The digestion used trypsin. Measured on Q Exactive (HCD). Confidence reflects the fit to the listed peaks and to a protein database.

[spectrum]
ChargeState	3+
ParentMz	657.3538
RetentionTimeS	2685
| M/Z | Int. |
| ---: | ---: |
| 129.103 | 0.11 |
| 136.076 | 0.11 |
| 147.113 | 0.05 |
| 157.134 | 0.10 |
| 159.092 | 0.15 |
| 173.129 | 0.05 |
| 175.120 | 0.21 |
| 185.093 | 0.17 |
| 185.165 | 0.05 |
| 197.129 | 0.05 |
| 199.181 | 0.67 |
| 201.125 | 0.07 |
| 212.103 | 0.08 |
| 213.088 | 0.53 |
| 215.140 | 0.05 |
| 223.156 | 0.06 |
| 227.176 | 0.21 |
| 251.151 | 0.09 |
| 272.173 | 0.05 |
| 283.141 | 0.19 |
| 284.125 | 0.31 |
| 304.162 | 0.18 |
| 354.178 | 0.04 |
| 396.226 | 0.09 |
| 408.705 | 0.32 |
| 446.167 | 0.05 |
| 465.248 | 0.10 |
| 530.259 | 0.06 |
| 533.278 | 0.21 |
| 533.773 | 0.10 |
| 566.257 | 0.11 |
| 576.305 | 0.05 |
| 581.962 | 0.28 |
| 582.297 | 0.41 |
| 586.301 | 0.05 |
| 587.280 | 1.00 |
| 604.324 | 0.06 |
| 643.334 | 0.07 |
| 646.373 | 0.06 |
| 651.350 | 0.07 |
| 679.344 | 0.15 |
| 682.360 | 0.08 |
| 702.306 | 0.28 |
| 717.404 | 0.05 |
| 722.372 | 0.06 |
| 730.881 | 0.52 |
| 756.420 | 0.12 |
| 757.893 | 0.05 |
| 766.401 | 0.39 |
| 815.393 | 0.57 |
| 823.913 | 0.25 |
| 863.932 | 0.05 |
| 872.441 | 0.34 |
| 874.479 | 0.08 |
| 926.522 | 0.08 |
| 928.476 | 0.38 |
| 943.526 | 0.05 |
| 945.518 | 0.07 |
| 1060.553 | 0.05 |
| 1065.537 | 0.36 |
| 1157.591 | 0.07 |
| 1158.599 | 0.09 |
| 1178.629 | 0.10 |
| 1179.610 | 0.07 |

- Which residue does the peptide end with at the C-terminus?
  Arginine, i.e. R.

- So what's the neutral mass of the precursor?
  (m/z − 1.00728) × 3 = 1969.040 Da.

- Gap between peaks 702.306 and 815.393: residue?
  That is a gap of 113.087, so it matches leucine or isoleucine (L/I) (residue mass 113.084).

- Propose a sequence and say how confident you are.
  LLPDAPNALHILDGPEQ[Deamidated]R, 99%

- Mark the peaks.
  y1 at 175.12, y2 at 304.16, y4 at 530.26, y5 at 587.28, y6 at 702.31, y7 at 815.39, y8 at 928.48, y9 at 1065.54, y10 at 1178.63, y12^2+ at 682.36, y13^2+ at 730.88, y14^2+ at 766.40, y15^2+ at 823.91, y16^2+ at 872.44, y16^3+ at 581.96, b2 at 227.18, y13-NH3^2+ at 722.37, y14-NH3^2+ at 757.89, y16-NH3^2+ at 863.93, a2 at 199.18, precursor-H2O^3+ at 651.35, PD-CO internal at 185.09, PN internal at 212.10, PD internal at 213.09, LH-CO internal at 223.16, LH internal at 251.15, APN internal at 283.14, PDA internal at 284.13, APNA internal at 354.18, PNAL internal at 396.23, PDAPNA internal at 566.26, PNALHI internal at 646.37, y16^3+ M+1 at 582.30